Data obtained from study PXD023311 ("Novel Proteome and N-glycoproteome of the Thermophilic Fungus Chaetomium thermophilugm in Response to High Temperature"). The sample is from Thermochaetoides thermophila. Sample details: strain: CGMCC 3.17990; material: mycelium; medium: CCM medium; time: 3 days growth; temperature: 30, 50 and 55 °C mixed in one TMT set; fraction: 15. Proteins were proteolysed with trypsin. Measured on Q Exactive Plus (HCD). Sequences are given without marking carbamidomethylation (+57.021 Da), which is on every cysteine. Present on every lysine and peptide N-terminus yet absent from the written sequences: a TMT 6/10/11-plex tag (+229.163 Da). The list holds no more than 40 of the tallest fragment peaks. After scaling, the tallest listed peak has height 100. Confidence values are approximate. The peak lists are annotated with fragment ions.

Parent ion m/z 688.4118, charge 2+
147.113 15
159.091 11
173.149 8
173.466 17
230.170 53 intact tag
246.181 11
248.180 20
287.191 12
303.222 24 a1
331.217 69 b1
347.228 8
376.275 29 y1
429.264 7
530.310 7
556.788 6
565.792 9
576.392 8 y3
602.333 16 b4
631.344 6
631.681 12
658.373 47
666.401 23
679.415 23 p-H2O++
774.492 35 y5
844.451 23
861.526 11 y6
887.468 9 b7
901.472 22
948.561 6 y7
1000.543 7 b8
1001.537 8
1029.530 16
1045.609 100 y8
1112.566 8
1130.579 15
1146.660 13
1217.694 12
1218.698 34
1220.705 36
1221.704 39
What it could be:
1. TPSSPTSIK (firm)
PTMs: only the fixed ones; Elemental formula: C55[13C]8H108N12[15N]2O19; Share of listed intensity explained: 47%; Backbone bonds with an ion: 7 of 8; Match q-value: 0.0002; From protein: K Homology domain-containing protein (CTHT_0008720, G0S047); Position in protein: 620-628; Neutral mass: 1374.809 Da; Residues whose order the peaks leave open: P5-T6